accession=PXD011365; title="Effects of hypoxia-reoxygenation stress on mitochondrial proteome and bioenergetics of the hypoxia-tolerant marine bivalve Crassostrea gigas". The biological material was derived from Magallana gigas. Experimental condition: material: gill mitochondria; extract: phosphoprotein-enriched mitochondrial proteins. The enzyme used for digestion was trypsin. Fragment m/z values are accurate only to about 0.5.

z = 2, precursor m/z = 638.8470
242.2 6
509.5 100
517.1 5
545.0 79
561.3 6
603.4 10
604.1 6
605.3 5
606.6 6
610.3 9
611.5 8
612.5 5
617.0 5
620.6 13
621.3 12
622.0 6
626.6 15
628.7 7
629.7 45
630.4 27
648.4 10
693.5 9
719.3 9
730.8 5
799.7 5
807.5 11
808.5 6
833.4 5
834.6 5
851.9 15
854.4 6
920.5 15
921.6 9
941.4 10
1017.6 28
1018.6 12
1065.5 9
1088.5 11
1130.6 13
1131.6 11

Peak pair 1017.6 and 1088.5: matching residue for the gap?
The separation is 70.9, consistent with alanine (A) at residue mass 71.0.

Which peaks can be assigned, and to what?
242.2 → b3-H2O
509.5 → y9++
545.0 → y10++
629.7 → precursor-H2O++
693.5 → y6
807.5 → y7
808.5 → y7 isotope
920.5 → y8
921.6 → y8 isotope
1017.6 → y9
1018.6 → y9 isotope
1088.5 → y10
1130.6 → b11
1131.6 → b11 isotope

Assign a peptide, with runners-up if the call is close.
- STAPINYVQGVK | very strong

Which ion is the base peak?
The identity of the m/z 509.5 peak is y9++: the last 9 residues (PINYVQGVK), charge 2+.

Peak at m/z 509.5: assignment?
m/z: 509.5 | Ion: y9++ | Description: the last 9 residues (PINYVQGVK), charge 2+